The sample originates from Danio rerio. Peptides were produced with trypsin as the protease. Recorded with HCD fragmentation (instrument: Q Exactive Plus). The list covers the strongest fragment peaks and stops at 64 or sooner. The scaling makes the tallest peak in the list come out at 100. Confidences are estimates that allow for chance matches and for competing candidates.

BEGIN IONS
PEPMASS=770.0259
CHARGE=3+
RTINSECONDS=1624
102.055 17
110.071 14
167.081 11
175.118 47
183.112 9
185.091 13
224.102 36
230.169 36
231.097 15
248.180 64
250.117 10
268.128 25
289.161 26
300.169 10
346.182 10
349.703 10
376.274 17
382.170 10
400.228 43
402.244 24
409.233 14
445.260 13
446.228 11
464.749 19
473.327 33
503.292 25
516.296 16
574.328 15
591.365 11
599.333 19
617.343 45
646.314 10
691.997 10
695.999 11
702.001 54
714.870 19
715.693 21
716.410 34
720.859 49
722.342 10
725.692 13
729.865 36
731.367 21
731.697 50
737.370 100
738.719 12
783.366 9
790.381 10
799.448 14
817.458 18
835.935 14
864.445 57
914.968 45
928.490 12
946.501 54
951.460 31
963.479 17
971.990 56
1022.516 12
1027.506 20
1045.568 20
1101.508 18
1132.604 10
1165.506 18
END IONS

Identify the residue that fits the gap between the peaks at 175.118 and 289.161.
Observed difference: 114.043. Matching residue: asparagine (N). Residue mass: 114.043.

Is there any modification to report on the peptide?
Yes - a TMT 6/10/11-plex tag on the N-terminus, carbamidomethylation on C11, phosphorylation on S13 and oxidation on M14.

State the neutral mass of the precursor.
Result 2307.056 Da; calc: (m/z − 1.00728) × 3.

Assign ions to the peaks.
175.12 (y1 +R); 289.16 (y2 +N); 402.24 (y3 +L); 503.29 (y4 +T); 574.33 (y5 +A); 516.30 (b4); 617.34 (b5 +T); 716.41 (b6 +V); 817.46 (b7 +T); 946.50 (b8 +E); 1045.57 (b9 +V); 1132.60 (b10 +S); 790.38 (y7-H3PO4); 1165.51 (y10-H3PO4); 599.33 (b5-H2O); 799.45 (b7-H2O); 928.49 (b8-H2O); 102.06 (E immonium); 230.17 (intact tag)

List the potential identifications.
#1 [+229.1629]-GAASTVTEVSC[+57.0215]QS[+79.9663]M[+15.9949]ATLNR (confidence 0.95)

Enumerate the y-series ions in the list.
y1, y2, y3, y4 and y5.

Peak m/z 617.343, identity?
You are looking at b5 at m/z 617.343, which corresponds to the first 5 residues (GAAST), charge 1+.

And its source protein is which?
NEDD4-binding protein 3 isoform X1 (n4bp3, A0AC58H8X7), residues 268 to 286.